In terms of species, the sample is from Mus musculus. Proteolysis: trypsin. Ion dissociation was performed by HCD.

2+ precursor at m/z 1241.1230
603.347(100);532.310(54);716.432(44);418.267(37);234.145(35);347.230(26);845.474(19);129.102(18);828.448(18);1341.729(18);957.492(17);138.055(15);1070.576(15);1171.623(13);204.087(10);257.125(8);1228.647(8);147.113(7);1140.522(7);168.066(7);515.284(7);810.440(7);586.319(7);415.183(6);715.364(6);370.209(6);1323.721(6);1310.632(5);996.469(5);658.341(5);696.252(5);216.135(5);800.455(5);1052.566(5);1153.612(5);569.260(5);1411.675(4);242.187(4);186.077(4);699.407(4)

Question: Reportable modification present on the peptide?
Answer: Yes, the peptide is modified: trioxidation on C16.

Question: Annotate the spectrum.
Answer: y1 = 147.113, y2 = 234.145, y3 = 347.230, y4 = 418.267, y5 = 532.310, y6 = 603.347, y7 = 716.432, y8 = 845.474, y9 = 996.469, y11 = 1140.522, y13 = 1310.632, y14 = 1411.675, b2 = 242.187, b6 = 658.341, b7 = 715.364, b8 = 828.448, b9 = 957.492, b10 = 1070.576, b11 = 1171.623, b12 = 1228.647, b13 = 1341.729, y1-H2O = 129.102, y2-H2O = 216.135, y5-NH3 = 515.284, y6-NH3 = 586.319, y7-NH3 = 699.407, b8-H2O = 810.440, b10-H2O = 1052.566, b11-H2O = 1153.612, b13-H2O = 1323.721, a8 = 800.455, ANA internal = 257.125, IANA internal = 370.209

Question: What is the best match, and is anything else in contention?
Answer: IKEEGTGIELTGIGSC[Trioxidation]EIANALSK, very likely

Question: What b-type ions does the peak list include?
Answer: b2, b6, b7, b8, b9, b10, b11, b12 and b13.

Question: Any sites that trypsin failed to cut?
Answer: Yes, 1; the enzyme did not cut after K2.